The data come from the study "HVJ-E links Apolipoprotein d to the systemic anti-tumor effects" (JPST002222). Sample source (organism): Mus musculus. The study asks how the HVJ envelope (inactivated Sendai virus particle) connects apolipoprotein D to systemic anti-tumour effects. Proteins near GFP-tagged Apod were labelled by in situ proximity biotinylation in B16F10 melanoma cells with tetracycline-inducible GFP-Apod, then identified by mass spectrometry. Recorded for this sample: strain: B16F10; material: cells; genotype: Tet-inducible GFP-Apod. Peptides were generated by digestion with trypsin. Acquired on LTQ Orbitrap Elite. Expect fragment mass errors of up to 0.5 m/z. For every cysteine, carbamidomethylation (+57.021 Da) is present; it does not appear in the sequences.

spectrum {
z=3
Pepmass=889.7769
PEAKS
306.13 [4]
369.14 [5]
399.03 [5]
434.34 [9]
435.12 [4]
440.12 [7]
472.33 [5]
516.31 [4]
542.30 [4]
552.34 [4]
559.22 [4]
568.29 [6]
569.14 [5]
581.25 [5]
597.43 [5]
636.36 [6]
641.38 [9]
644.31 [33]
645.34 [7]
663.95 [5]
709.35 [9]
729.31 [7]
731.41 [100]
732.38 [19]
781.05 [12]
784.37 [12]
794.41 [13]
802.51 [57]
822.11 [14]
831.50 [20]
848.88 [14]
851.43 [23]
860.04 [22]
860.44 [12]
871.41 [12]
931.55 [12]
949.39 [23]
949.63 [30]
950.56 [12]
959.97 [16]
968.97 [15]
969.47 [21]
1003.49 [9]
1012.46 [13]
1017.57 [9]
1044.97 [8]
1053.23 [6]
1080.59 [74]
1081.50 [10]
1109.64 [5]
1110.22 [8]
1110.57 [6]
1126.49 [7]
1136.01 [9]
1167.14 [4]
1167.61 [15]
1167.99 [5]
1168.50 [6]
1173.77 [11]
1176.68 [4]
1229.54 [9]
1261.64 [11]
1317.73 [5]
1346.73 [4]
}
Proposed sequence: LQYLHVSIDTCSGIMFASPLTGEK
Match probability: 90%
Theoretical neutral mass: 2666.3084 Da
Mass error: +0.2 ppm
Intensity explained: 58%
Backbone bonds with an ion: 9 of 23
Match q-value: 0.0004
Neutral mass: 2666.309 Da
Order taken from the database: L1-S12, P19-L20, G22-K24
Fragment assignments: y4 (434.34) | y11 2+ (597.43) | y6 (644.31) | y6 iso1 (645.34) | b12 2+ (709.35) | y7 (731.41) | y7 iso1 (732.38) | y8-H2O (784.37) | b14 2+ (794.41) | y8 (802.51) | b15 2+ (860.04) | y9-H2O (931.55) | y9 (949.63) | y9 iso1 (950.56) | b17-H2O 2+ (959.97) | b17 2+ (969.47) | b18-H2O 2+ (1003.49) | b18 2+ (1012.46) | y10 (1080.59) | y10 iso1 (1081.50) | b21 2+ (1167.99) | y11-NH3 (1176.68)